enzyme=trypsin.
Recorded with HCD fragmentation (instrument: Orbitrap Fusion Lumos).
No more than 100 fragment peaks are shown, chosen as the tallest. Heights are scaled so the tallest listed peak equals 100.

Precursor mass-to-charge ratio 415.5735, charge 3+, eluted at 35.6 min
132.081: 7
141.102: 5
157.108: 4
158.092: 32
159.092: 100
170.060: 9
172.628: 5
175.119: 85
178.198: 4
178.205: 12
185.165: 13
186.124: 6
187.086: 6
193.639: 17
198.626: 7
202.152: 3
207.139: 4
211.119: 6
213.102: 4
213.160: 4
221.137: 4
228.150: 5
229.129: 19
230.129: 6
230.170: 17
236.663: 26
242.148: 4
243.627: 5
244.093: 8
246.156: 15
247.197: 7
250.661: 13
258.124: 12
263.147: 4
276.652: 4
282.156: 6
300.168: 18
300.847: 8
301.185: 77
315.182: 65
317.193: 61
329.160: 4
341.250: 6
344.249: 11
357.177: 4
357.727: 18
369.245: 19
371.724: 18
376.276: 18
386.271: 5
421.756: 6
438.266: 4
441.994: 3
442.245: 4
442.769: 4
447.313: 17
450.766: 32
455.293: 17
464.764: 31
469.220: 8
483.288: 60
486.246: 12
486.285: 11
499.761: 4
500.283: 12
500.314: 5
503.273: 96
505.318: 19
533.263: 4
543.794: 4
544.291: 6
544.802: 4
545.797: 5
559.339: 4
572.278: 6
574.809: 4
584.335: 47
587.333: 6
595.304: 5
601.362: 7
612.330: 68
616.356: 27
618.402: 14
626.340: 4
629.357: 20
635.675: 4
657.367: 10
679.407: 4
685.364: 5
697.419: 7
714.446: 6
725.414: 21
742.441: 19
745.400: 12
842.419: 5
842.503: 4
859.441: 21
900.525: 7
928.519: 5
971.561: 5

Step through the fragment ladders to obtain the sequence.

The precursor's neutral mass is 1243.699 Da, given m/z 415.5735 and charge 3+.

For the y series, read from the C-terminus and start from water plus a proton (19.018):
y1 175.119: +156.101 = R
y2 246.156: +71.037 = A
y3 317.193: +71.037 = A
y4 503.273: +186.080 = W
y5 616.356: +113.083 = L/I
y6 745.400: +129.044 = E
y7 859.441: +114.041 = N
Last y ion to whole peptide (MH+): 385.26 = R with the terminal +229.16

The b-ion series, read from the N-terminus, with a start of 1.007 (one proton):
b1 386.271: +385.264 = R with the terminal +229.16
b2 500.314: +114.043 = N
b3 629.357: +129.043 = E
b4 742.441: +113.084 = L/I
b5 928.519: +186.078 = W
Last b ion to whole peptide (MH+, less water): 298.18 = an unassigned stretch

The match is [+229.1629]-RNELWAAR (calculated mass 1243.699 Da). The ladders do not distinguish L from I.

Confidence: 99%
Peaks accounted for:
mz,ion
175.119,y1 +R
246.156,y2 +A
317.193,y3 +A
503.273,y4 +W
616.356,y5 +L
745.400,y6 +E
859.441,y7 +N
386.271,b1 +[+229.1629]-R
193.639,b1++
500.314,b2 +N
250.661,b2++
629.357,b3 +E
315.182,b3++
742.441,b4 +L
371.724,b4++
928.519,b5 +W
464.764,b5++
500.283,b6++ +A
157.108,y1-H2O
158.092,y1-NH3
229.129,y2-NH3
300.168,y3-NH3
486.246,y4-NH3
243.627,y4-NH3++
842.419,y7-NH3
483.288,b2-NH3
242.148,b2-NH3++
612.330,b3-NH3
725.414,b4-NH3
601.362,a3
714.446,a4
900.525,a5
230.129,WA-CO internal
244.093,NE internal
258.124,WA internal
329.160,WAA internal
357.177,NEL internal
442.245,LWAA internal
159.092,W immonium
230.170,tag ion